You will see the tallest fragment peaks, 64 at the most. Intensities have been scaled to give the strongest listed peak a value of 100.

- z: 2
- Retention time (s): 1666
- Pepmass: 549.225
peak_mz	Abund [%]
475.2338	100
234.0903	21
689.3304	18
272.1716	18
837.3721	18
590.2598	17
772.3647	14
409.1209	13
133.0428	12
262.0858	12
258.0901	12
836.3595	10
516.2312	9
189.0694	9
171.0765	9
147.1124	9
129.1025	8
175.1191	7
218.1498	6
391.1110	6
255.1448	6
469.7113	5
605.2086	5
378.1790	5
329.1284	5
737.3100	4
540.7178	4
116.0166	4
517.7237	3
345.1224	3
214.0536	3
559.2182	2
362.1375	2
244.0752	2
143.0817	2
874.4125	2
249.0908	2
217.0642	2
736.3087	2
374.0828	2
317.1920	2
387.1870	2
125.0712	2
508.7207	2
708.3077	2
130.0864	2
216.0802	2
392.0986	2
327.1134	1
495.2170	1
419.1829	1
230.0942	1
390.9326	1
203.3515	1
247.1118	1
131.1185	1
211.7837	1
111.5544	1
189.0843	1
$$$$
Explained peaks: 147.1124 y1 +K, 218.1498 y2 +A, 378.1790 y3 +C(cam), 475.2338 y4 +P, 590.2598 y5 +D, 689.3304 y6 +V, 836.3595 y7 +M(ox), 262.0858 b2 +C(cam)T, 409.1209 b3 +M(ox), 129.1025 y1-H2O, 130.0864 y1-NH3, 772.3647 y7-CH4SO, 244.0752 b2-H2O, 345.1224 b3-CH4SO, 391.1110 b3-H2O, 559.2182 b5-CH4SO, 605.2086 b5-H2O, 133.0428 a1, 234.0903 a2, 540.7178 parent-NH3²⁺, 230.0942 PC(cam)-CO internal, 247.1118 M(ox)V internal, 249.0908 TM(ox) internal, 258.0901 PC(cam) internal, 329.1284 PC(cam)A internal, 362.1375 M(ox)VD internal
Best match: C(cam)TM(ox)VDPC(cam)AK (prob. 99%)
Modified residues: carbamidomethylation on C1, oxidation on M3 and carbamidomethylation on C7; Matched intensity: 69%; Cleavages seen: 7 of 8; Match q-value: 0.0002; Measured neutral mass: 1096.435 Da; Stretches of unproven order: C1-T2

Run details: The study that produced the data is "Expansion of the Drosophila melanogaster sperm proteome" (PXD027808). Organism of origin: Drosophila melanogaster. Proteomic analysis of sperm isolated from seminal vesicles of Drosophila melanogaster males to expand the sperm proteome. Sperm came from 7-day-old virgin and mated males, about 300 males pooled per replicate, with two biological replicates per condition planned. Enzyme used for proteolysis: trypsin. Instrument of acquisition: Q Exactive.